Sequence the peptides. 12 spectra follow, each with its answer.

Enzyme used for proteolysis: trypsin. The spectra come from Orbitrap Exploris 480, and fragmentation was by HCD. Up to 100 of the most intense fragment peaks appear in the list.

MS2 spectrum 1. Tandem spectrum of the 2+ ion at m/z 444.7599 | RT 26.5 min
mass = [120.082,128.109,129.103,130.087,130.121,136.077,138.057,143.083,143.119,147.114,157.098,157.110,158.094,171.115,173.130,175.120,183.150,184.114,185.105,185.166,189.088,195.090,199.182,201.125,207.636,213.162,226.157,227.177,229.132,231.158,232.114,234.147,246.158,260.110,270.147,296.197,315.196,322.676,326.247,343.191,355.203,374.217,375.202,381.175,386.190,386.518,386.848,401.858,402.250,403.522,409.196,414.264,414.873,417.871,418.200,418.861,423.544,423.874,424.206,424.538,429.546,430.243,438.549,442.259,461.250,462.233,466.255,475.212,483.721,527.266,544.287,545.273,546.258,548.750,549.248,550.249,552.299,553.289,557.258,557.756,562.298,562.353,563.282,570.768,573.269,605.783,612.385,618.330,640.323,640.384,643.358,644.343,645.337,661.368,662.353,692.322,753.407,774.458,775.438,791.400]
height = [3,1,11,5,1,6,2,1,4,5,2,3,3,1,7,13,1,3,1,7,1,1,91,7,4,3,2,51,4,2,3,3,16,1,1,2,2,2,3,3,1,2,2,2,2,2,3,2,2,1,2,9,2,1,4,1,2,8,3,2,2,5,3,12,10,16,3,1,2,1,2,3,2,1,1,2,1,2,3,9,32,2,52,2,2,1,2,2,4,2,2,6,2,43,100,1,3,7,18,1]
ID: LLVTSQ(+0.98)AR, 98%
Elemental formula: C38H69N11O13; Precursor error: -2.7 ppm; Explained intensity: 58%; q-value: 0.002; Observed mass: 887.505 Da
Ion assignments: 157.110 [y1-H2O] | 158.094 [y1-NH3] | 173.130 [internal-VT-CO] | 175.120 [y1] | 185.166 [internal-LV-CO] | 189.088 [internal-TS] | 199.182 [a2] | 201.125 [internal-VT] | 213.162 [internal-LV] | 227.177 [b2] | 229.132 [y2-NH3] | 246.158 [y2] | 322.676 [y6-H2O(2+)] | 326.247 [b3] | 375.202 [y3] | 462.233 [y4] | 545.273 [y5-H2O] | 546.258 [y5-NH3] | 563.282 [y5] | 644.343 [y6-H2O] | 662.353 [y6] | 775.438 [y7]

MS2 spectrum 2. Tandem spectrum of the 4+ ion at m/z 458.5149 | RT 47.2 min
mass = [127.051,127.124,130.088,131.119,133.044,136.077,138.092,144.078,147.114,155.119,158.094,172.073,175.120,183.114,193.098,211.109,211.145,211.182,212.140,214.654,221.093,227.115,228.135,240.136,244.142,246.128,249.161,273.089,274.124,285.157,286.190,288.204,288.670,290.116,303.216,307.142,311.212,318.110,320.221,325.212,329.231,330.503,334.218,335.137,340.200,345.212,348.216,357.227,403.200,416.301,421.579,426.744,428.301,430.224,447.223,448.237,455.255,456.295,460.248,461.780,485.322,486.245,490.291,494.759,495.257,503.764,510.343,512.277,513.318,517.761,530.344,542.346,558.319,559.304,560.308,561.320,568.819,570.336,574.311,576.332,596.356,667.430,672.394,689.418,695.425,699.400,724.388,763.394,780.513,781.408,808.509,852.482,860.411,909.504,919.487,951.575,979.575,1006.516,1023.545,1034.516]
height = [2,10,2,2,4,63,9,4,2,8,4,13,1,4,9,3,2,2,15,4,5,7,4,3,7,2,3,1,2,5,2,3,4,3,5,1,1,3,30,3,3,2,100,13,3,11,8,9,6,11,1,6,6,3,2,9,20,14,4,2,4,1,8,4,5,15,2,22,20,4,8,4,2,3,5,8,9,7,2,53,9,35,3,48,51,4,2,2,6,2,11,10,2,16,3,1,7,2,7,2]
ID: SRLVGT(-18.01)VLNGYLC(+57.02)LRK, 90%
Elemental formula: C81H139N25O21S; Precursor error: +0.4 ppm; Explained intensity: 68%; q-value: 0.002; Observed mass: 1830.030 Da
Ion assignments: 130.088 [y1-NH3] | 133.044 [imm C(cam)] | 136.077 [imm Y] | 144.078 [internal-NG-CO] | 147.114 [y1] | 155.119 [internal-T(-18.01)V-CO] | 172.073 [internal-NG] | 183.114 [internal-T(-18.01)V] | 193.098 [internal-GY-CO] | 221.093 [internal-GY] | 227.115 [b2-NH3] | 228.135 [internal-LN] | 240.136 [internal-VGT(-18.01)] | 244.142 [b2] | 246.128 [internal-LC(+57.02)-CO] | 274.124 [internal-LC(+57.02)] | 285.157 [internal-LNG] | 286.190 [y2-NH3] | 288.670 [y4(2+)] | 303.216 [y2] | 329.231 [a3] | 335.137 [internal-NGY] | 340.200 [b3-NH3] | 345.212 [y5(2+)] | 348.216 [b7(2+)] | 357.227 [b3] | 416.301 [y3] | 426.744 [y6(2+)] | 428.301 [a4] | 430.224 [internal-C(+57.02)LR] | 455.255 [y7(2+)] | 456.295 [b4] | 461.780 [b9(2+)] | 485.322 [a5] | 490.291 [b10(2+)] | 503.764 [y8-NH3(2+)] | 512.277 [y8(2+)] | 513.318 [b5] | 558.319 [y4-H2O] | 559.304 [y4-NH3] | 560.308 [y9-NH3(2+)] | 568.819 [y9(2+)] | 576.332 [y4] | 596.356 [b6] | 667.430 [a7] | 672.394 [y5-NH3] | 689.418 [y5] | 695.425 [b7] | 780.513 [a8] | 808.509 [b8] | 852.482 [y6] | 909.504 [y7] | 951.575 [a10] | 979.575 [b10] | 1006.516 [y8-NH3] | 1023.545 [y8]

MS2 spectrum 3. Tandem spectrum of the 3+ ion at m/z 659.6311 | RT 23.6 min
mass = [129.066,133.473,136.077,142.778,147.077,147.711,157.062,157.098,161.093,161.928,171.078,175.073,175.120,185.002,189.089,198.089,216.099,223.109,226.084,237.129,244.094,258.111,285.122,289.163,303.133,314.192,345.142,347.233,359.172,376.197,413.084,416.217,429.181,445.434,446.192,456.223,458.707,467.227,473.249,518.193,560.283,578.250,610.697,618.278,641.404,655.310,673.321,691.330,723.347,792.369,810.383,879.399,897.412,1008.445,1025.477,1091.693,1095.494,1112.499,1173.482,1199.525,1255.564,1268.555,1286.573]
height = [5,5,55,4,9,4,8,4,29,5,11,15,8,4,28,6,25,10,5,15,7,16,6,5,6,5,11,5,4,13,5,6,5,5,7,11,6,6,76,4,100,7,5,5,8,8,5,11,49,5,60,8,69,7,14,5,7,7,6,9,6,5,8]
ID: TSSSTGGLSSSQSSYSPSNR, 99%
Elemental formula: C77H125N25O36; Precursor error: -0.2 ppm; Explained intensity: 82%; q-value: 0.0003; Observed mass: 1975.871 Da
Ion assignments: 136.077 [imm Y] | 147.077 [internal-SS-CO] | 157.062 [internal-SS-H2O] | 161.093 [a2] | 171.078 [b2-H2O] | 175.073 [internal-SS] | 175.120 [y1] | 189.089 [b2] | 198.089 [internal-SQ-H2O] | 216.099 [internal-SQ] | 237.129 [y4(2+)] | 258.111 [b3-H2O] | 285.122 [internal-SSQ-H2O] | 289.163 [y2] | 303.133 [internal-SSQ] | 345.142 [b4-H2O] | 359.172 [y3-NH3] | 376.197 [y3] | 446.192 [b5-H2O] | 456.223 [y4-NH3] | 473.249 [y4] | 560.283 [y5] | 578.250 [b7] | 673.321 [b8-H2O] | 691.330 [b8] | 723.347 [y6] | 792.369 [y7-H2O] | 810.383 [y7] | 879.399 [y8-H2O] | 897.412 [y8] | 1008.445 [y9-NH3] | 1025.477 [y9] | 1112.499 [y10] | 1268.555 [y12-H2O] | 1286.573 [y12]

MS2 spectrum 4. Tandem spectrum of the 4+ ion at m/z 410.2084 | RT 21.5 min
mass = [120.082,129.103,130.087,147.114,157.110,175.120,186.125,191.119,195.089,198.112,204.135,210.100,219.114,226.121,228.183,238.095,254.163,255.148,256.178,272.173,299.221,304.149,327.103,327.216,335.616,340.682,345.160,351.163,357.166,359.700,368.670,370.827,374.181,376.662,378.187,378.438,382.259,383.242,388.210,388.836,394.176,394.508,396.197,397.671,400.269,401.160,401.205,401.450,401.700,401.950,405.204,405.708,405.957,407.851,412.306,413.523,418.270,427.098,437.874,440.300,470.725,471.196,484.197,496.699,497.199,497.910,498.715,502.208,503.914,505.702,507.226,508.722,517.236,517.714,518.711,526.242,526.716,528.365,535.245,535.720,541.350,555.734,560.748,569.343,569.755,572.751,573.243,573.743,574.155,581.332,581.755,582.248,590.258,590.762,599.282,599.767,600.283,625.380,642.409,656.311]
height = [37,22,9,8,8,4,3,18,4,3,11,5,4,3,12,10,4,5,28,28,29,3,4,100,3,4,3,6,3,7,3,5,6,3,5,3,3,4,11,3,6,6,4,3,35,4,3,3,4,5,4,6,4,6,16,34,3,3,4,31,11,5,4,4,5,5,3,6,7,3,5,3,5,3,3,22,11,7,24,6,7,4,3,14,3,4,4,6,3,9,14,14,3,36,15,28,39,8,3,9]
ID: RVALEEMENKPRK plus a calcium ion in place of two protons (+37.947 Da), site not determined, 90%
Observed mass: 1636.804 Da
Ion assignments: 120.082 [b2-NH3(2+)] | 129.103 [y1-H2O] | 130.087 [y1-NH3] | 147.114 [y1] | 228.183 [a2] | 254.163 [internal-PR] | 256.178 [b2] | 299.221 [a3] | 327.216 [b3] | 357.166 [y8(3+)] | 382.259 [y3-H2O] | 383.242 [y3-NH3] | 396.197 [y6-H2O(2+)] | 400.269 [y3] | 405.204 [y6(2+)] | 405.708 [prec-H2O(4+)] | 405.957 [prec-NH3(4+)] | 412.306 [a4] | 413.523 [b10(3+)] | 437.874 [y10(3+)] | 440.300 [b4] | 470.725 [y7(2+)] | 497.910 [b12(3+)] | 498.715 [b8(2+)] | 526.242 [y8-H2O(2+)] | 528.365 [y4] | 535.245 [y8(2+)] | 541.350 [a5] | 555.734 [b9(2+)] | 569.343 [b5] | 590.762 [y9-H2O(2+)] | 599.767 [y9(2+)] | 625.380 [y5-NH3] | 642.409 [y5] | 656.311 [y10(2+)]

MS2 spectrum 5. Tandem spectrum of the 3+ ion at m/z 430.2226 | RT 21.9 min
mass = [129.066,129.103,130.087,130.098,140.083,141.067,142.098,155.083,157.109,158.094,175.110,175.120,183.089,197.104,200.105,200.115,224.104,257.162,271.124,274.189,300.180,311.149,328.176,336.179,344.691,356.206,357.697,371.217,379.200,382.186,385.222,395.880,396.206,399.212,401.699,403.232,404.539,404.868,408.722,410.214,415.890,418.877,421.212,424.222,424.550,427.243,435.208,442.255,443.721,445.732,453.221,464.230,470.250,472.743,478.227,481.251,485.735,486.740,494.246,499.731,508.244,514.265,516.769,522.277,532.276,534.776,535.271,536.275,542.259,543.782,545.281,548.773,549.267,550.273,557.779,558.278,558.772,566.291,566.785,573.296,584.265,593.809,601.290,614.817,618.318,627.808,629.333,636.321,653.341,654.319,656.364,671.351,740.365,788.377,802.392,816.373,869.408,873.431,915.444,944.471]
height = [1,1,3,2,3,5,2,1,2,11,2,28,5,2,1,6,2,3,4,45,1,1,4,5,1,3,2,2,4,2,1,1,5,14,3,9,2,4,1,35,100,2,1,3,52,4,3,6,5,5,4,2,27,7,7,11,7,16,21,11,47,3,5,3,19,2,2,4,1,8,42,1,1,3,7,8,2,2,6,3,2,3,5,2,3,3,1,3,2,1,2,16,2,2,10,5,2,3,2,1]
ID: (+43.01)-RGAAAMREEVR, 85%
Elemental formula: C50H89N21O17S; Precursor error: -0.5 ppm; Explained intensity: 65%; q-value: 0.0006; Observed mass: 1287.646 Da
Ion assignments: 129.066 [internal-GA] | 157.109 [y1-H2O] | 158.094 [y1-NH3] | 175.120 [y1] | 200.105 [internal-GAA] | 200.115 [b1] | 257.162 [y2-NH3] | 274.189 [y2] | 300.180 [a3] | 311.149 [b3-NH3] | 328.176 [b3] | 336.179 [y5-NH3(2+)] | 344.691 [y5(2+)] | 371.217 [a4] | 379.200 [b7(2+)] | 382.186 [b4-NH3] | 385.222 [y3-H2O] | 399.212 [b4] | 401.699 [y6-NH3(2+)] | 403.232 [y3] | 410.214 [y6(2+)] | 424.222 [prec-H2O(3+)] | 424.550 [prec-NH3(3+)] | 435.208 [b8-NH3(2+)] | 442.255 [a5] | 443.721 [b8(2+)] | 445.732 [y7(2+)] | 453.221 [b5-NH3] | 470.250 [b5] | 472.743 [y8-NH3(2+)] | 481.251 [y8(2+)] | 499.731 [b9-NH3(2+)] | 508.244 [b9(2+)] | 514.265 [y4-H2O] | 516.769 [y9(2+)] | 532.276 [y4] | 536.275 [y10-H2O(2+)] | 545.281 [y10(2+)] | 548.773 [b10-H2O(2+)] | 549.267 [b10-NH3(2+)] | 557.779 [b10(2+)] | 558.278 [b10(2+) isotope] | 573.296 [a6] | 584.265 [b6-NH3] | 601.290 [b6] | 671.351 [y5-NH3] | 740.365 [b7-NH3] | 802.392 [y6-NH3] | 869.408 [b8-NH3] | 873.431 [y7-NH3] | 944.471 [y8-NH3]

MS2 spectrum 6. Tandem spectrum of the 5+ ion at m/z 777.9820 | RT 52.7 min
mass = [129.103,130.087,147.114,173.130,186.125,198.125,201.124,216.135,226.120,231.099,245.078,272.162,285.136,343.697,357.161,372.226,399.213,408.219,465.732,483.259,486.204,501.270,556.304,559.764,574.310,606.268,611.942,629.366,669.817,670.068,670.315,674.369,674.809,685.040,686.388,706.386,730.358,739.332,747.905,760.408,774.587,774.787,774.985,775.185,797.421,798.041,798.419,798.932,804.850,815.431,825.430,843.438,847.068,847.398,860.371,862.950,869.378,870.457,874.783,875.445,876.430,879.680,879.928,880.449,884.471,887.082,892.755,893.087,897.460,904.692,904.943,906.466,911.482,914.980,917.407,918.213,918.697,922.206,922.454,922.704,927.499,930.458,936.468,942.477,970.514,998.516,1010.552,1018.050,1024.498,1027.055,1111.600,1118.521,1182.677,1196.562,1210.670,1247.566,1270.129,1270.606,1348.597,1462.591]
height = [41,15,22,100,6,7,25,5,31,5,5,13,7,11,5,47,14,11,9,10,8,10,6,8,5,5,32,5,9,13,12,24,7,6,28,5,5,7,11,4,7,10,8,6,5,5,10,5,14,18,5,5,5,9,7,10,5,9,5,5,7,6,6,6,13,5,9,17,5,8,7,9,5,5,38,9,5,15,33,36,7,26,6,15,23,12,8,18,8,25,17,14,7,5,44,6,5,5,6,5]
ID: SIAIMRPN(+0.98)NLVHFTESKLPQMETEGMDEGKEPQK, 85%
Elemental formula: C166H269N45O56S3; Precursor error: -0.3 ppm; Explained intensity: 77%; Observed mass: 3884.874 Da
Ion assignments: 129.103 [y1-H2O] | 130.087 [y1-NH3] | 147.114 [y1] | 173.130 [a2] | 186.125 [internal-GK] | 198.125 [internal-PQ-CO] | 201.124 [b2] | 216.135 [internal-SK] | 226.120 [internal-PQ] | 231.099 [internal-TE] | 245.078 [internal-DE] | 272.162 [b3] | 285.136 [internal-HF] | 343.697 [y6(2+)] | 357.161 [internal-PQM] | 372.226 [y3] | 399.213 [y7-H2O(2+)] | 408.219 [y7(2+)] | 465.732 [y8(2+)] | 483.259 [y4-H2O] | 486.204 [internal-PQME] | 501.270 [y4] | 556.304 [b10(2+)] | 559.764 [y10(2+)] | 611.942 [y16(3+)] | 629.366 [y5] | 674.369 [b12(2+)] | 674.809 [y12(2+)] | 685.040 [b18(3+)] | 686.388 [y6] | 739.332 [y13(2+)] | 747.905 [b13(2+)] | 774.587 [prec-NH3(5+)] | 774.787 [prec-NH3(5+) isotope] | 774.985 [prec-NH3(5+) 2nd isotope] | 775.185 [prec-NH3(5+) 3rd isotope] | 797.421 [y7-H2O] | 798.041 [y21(3+)] | 798.419 [b14(2+)] | 804.850 [y14(2+)] | 815.431 [y7] | 847.068 [y22(3+)] | 847.398 [y22(3+) isotope] | 860.371 [y15-NH3(2+)] | 862.950 [b15(2+)] | 880.449 [b23(3+)] | 884.471 [b8] | 892.755 [y23(3+)] | 893.087 [y23(3+) isotope] | 897.460 [b16-H2O(2+)] | 906.466 [b16(2+)] | 917.407 [y16(2+)] | 930.458 [y8] | 942.477 [b25(3+)] | 970.514 [b17(2+)] | 998.516 [b9] | 1018.050 [b18-H2O(2+)] | 1024.498 [b27(3+)] | 1027.055 [b18(2+)] | 1111.600 [b10] | 1118.521 [y10] | 1182.677 [a11] | 1196.562 [y21(2+)] | 1210.670 [b11] | 1247.566 [y11]

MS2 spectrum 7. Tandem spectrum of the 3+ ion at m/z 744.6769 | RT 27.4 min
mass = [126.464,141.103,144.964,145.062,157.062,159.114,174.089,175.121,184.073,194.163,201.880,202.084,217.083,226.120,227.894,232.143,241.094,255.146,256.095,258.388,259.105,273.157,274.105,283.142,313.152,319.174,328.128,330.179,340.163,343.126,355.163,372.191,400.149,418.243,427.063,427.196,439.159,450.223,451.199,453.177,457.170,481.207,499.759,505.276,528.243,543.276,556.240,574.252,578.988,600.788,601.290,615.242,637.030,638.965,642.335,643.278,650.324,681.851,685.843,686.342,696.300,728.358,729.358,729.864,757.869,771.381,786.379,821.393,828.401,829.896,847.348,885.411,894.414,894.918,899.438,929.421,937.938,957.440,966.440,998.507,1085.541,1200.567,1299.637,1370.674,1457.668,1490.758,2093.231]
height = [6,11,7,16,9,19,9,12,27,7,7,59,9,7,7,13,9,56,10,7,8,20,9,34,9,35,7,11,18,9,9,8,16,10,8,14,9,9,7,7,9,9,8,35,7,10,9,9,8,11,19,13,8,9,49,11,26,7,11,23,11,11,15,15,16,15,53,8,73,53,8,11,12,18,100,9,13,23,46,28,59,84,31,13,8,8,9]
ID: GGSVGSESGGSAVDSVAGEHSVSGR, 99%
Elemental formula: C87H142N30O39; Precursor error: +1.7 ppm; Explained intensity: 72%; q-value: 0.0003; Observed mass: 2231.009 Da
Ion assignments: 145.062 [internal-GS] | 174.089 [a3] | 175.121 [y1] | 184.073 [b3-H2O] | 202.084 [b3] | 217.083 [internal-SE] | 232.143 [y2] | 256.095 [internal-GSE-H2O] | 274.105 [internal-GSE] | 283.142 [b4-H2O] | 319.174 [y3] | 340.163 [b5-H2O] | 418.243 [y4] | 427.196 [b6-H2O] | 450.223 [y9(2+)] | 499.759 [y10(2+)] | 505.276 [y5] | 543.276 [y11(2+)] | 556.240 [b7-H2O] | 574.252 [b7] | 600.788 [y12(2+)] | 642.335 [y6] | 643.278 [b8-H2O] | 650.324 [y13(2+)] | 685.843 [y14(2+)] | 729.358 [y15(2+)] | 729.864 [y15(2+) isotope] | 757.869 [y16(2+)] | 771.381 [y7] | 786.379 [y17(2+)] | 828.401 [y8] | 829.896 [y18(2+)] | 885.411 [y19-H2O(2+)] | 894.414 [y19(2+)] | 894.918 [y19(2+) isotope] | 899.438 [y9] | 929.421 [y20-NH3(2+)] | 937.938 [y20(2+)] | 957.440 [b22(2+)] | 966.440 [y21(2+)] | 998.507 [y10] | 1085.541 [y11] | 1200.567 [y12] | 1299.637 [y13] | 1370.674 [y14]

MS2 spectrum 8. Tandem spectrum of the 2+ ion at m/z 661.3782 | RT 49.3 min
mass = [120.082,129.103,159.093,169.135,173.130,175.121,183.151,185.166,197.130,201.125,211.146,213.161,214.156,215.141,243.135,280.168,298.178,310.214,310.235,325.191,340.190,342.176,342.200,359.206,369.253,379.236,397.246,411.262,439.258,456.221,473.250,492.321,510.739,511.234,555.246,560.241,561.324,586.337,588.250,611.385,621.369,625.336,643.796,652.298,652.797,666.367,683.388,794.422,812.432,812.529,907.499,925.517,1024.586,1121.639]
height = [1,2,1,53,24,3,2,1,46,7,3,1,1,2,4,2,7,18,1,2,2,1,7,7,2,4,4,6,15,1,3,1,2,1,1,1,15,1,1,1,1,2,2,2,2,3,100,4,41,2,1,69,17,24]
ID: SLPVLEPLNPSR, 99%
Elemental formula: C59H100N16O18; Precursor error: +1.3 ppm; Explained intensity: 94%; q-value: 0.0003; Observed mass: 1320.742 Da
Ion assignments: 169.135 [internal-PV-CO] | 173.130 [a2] | 175.121 [y1] | 183.151 [internal-LP-CO] | 185.166 [internal-VL-CO] | 197.130 [internal-PV] | 201.125 [b2] | 211.146 [internal-LP] | 213.161 [internal-VL] | 215.141 [internal-LE-CO] | 243.135 [internal-LE] | 280.168 [b3-H2O] | 298.178 [b3] | 310.214 [internal-LPV] | 325.191 [internal-PLN] | 340.190 [internal-LEP] | 342.176 [y3-NH3] | 342.200 [y6(2+)] | 359.206 [y3] | 369.253 [a4] | 379.236 [b4-H2O] | 397.246 [b4] | 439.258 [internal-PVLE] | 456.221 [y4-NH3] | 473.250 [y4] | 492.321 [b5-H2O] | 561.324 [y10(2+)] | 586.337 [y5] | 621.369 [b6-H2O] | 666.367 [y6-NH3] | 683.388 [y6] | 794.422 [y7-H2O] | 812.432 [y7] | 907.499 [y8-H2O] | 925.517 [y8] | 1024.586 [y9] | 1121.639 [y10]

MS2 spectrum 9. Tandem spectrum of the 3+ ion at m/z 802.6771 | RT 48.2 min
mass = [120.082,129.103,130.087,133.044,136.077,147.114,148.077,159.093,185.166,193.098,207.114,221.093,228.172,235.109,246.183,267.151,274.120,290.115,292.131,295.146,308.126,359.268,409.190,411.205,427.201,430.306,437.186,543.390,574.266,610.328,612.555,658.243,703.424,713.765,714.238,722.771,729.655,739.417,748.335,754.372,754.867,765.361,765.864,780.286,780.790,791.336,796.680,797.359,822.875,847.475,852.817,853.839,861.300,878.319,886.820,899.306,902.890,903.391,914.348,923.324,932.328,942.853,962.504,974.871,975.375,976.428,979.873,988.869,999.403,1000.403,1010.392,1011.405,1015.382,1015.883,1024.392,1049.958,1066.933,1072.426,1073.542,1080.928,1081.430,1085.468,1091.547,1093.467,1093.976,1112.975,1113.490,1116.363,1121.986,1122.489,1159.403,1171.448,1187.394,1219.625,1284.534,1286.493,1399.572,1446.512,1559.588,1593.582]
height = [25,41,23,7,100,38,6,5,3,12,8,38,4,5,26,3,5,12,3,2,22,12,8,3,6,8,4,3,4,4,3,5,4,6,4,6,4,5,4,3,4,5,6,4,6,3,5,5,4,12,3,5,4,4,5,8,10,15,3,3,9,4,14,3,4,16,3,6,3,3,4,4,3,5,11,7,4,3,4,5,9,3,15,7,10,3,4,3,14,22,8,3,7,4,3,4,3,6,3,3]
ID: YGSFFC(+57.02)DC(+57.02)GAKEDGSC(+57.02)LALVK plus a sodium ion in place of a proton (+21.982 Da), site not determined, 90%
Observed mass: 2405.009 Da
Ion assignments: 120.082 [imm F] | 129.103 [y1-H2O] | 130.087 [y1-NH3] | 133.044 [imm C(cam)] | 136.077 [imm Y] | 147.114 [y1] | 193.098 [a2] | 207.114 [internal-SF-CO] | 221.093 [b2] | 228.172 [y2-H2O] | 235.109 [internal-SF] | 246.183 [y2] | 267.151 [internal-FF-CO] | 274.120 [internal-GSF-H2O] | 290.115 [b3-H2O] | 292.131 [internal-GSF] | 295.146 [internal-FF] | 308.126 [b3] | 359.268 [y3] | 430.306 [y4] | 437.186 [b4-H2O] | 543.390 [y5] | 610.328 [y11(2+)] | 703.424 [y6] | 713.765 [b12-H2O(2+)] | 722.771 [b12(2+)] | 754.372 [y14(2+)] | 754.867 [y14(2+) isotope] | 780.286 [b13(2+)] | 780.790 [b13(2+) isotope] | 796.680 [prec-H2O(3+)] | 822.875 [y15(2+)] | 847.475 [y8] | 899.306 [b7] | 902.890 [y16(2+)] | 903.391 [y16(2+) isotope] | 923.324 [b16-H2O(2+)] | 932.328 [b16(2+)] | 962.504 [y9] | 976.428 [y17(2+)] | 979.873 [b17-H2O(2+)] | 988.869 [b17(2+)] | 1015.382 [b18-H2O(2+)] | 1015.883 [b18-NH3(2+)] | 1024.392 [b18(2+)] | 1049.958 [y18(2+)] | 1072.426 [b19-NH3(2+)] | 1073.542 [y10-H2O] | 1080.928 [b19(2+)] | 1081.430 [b19(2+) isotope] | 1091.547 [y10] | 1093.467 [y19(2+)] | 1093.976 [y19(2+) isotope] | 1112.975 [y20-H2O(2+)] | 1116.363 [b9] | 1121.986 [y20(2+)] | 1122.489 [y20(2+) isotope] | 1159.403 [a10] | 1187.394 [b10]

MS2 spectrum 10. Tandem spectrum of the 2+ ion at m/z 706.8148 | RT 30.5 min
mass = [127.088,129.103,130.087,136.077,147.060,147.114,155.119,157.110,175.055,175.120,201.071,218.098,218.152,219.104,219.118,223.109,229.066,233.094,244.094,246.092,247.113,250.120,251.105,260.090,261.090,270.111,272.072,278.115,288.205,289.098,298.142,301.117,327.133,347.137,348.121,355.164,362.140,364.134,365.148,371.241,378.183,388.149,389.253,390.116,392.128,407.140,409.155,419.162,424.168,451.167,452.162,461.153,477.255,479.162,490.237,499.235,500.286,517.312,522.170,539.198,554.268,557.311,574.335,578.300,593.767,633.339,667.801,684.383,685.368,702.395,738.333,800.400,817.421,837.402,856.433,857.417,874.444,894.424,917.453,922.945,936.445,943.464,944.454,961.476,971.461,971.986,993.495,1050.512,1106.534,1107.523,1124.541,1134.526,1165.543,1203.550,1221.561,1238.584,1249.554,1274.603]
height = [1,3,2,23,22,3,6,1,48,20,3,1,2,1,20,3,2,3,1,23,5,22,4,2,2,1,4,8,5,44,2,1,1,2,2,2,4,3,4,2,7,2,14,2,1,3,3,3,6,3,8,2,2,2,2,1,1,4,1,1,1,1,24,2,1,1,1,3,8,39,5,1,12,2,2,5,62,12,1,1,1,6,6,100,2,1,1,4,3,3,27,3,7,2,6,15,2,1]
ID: (+43.01)-MNYSGDQGQTIR, 90%
Elemental formula: C56H89N19O22S; Precursor error: +0.0 ppm; Explained intensity: 77%; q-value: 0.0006; Observed mass: 1411.615 Da
Ion assignments: 136.077 [imm Y] | 147.060 [a1] | 157.110 [y1-H2O] | 175.055 [b1] | 175.120 [y1] | 223.109 [internal-YS-CO] | 233.094 [internal-YS-H2O] | 244.094 [internal-DQ] | 250.120 [internal-NY-CO] | 251.105 [internal-YS] | 260.090 [internal-SGD] | 272.072 [b2-NH3] | 278.115 [internal-NY] | 288.205 [y2] | 289.098 [b2] | 301.117 [internal-GDQ] | 347.137 [internal-NYS-H2O] | 365.148 [internal-NYS] | 371.241 [y3-H2O] | 388.149 [internal-SGDQ] | 389.253 [y3] | 424.168 [a3] | 452.162 [b3] | 500.286 [y4-NH3] | 517.312 [y4] | 522.170 [b4-NH3] | 539.198 [b4] | 557.311 [y5-NH3] | 574.335 [y5] | 684.383 [y6-H2O] | 685.368 [y6-NH3] | 702.395 [y6] | 800.400 [y7-NH3] | 817.421 [y7] | 856.433 [y8-H2O] | 857.417 [y8-NH3] | 874.444 [y8] | 943.464 [y9-H2O] | 944.454 [y9-NH3] | 961.476 [y9] | 1106.534 [y10-H2O] | 1107.523 [y10-NH3] | 1124.541 [y10] | 1221.561 [y11-NH3] | 1238.584 [y11]

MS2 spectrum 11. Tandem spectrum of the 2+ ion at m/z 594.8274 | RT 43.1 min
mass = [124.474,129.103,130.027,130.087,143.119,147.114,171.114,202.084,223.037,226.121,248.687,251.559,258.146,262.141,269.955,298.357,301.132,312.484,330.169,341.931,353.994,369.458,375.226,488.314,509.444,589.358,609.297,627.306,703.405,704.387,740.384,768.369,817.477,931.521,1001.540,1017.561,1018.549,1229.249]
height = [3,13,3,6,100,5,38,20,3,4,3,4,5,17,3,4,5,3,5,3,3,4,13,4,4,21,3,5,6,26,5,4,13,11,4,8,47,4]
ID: AVSNIN(+0.98)TLLDK, 98%
Elemental formula: C51H89N13O19; Precursor error: +0.4 ppm; Explained intensity: 79%; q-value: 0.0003; Observed mass: 1187.640 Da
Ion assignments: 129.103 [y1-H2O] | 130.087 [y1-NH3] | 143.119 [a2] | 147.114 [y1] | 171.114 [b2] | 202.084 [internal-SN] | 258.146 [b3] | 262.141 [y2] | 330.169 [internal-IN(+0.98)T] | 375.226 [y3] | 488.314 [y4] | 589.358 [y5] | 704.387 [y6] | 817.477 [y7] | 931.521 [y8] | 1018.549 [y9]

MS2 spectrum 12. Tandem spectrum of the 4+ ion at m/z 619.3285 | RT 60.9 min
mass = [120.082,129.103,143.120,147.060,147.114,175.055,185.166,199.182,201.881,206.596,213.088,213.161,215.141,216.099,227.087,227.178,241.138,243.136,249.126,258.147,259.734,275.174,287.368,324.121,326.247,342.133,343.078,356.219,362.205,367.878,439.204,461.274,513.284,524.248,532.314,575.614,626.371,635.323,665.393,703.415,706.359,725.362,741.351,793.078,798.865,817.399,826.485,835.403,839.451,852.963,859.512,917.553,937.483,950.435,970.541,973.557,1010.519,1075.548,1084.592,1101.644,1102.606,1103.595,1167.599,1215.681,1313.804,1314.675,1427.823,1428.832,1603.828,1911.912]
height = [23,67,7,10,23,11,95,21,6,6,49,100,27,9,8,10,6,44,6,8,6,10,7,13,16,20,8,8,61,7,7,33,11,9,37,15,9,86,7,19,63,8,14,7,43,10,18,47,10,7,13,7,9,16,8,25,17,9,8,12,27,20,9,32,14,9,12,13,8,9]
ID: VLIEFSLLRLENPDEACAVSQK, 99%
Elemental formula: C109H180N28O35S; Precursor error: -1.5 ppm; Explained intensity: 69%; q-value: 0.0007; Observed mass: 2473.285 Da
Ion assignments: 120.082 [imm F] | 129.103 [y1-H2O] | 147.060 [internal-AC-CO] | 147.114 [y1] | 175.055 [internal-AC] | 185.166 [a2] | 199.182 [internal-LI-CO] | 213.088 [internal-PD] | 213.161 [b2] | 215.141 [internal-IE-CO] | 216.099 [internal-SQ] | 227.178 [internal-LI] | 243.136 [internal-IE] | 258.147 [y2-NH3] | 275.174 [y2] | 324.121 [internal-PDE-H2O] | 326.247 [b3] | 342.133 [internal-PDE] | 356.219 [internal-LIE] | 362.205 [y3] | 461.274 [y4] | 513.284 [internal-RLEN] | 524.248 [y10(2+)] | 532.314 [y5] | 635.323 [y6] | 706.359 [y7] | 817.399 [y8-H2O] | 835.403 [y8] | 950.435 [y9] | 1010.519 [y18(2+)] | 1313.804 [b11] | 1427.823 [b12] | 1428.832 [b12 isotope]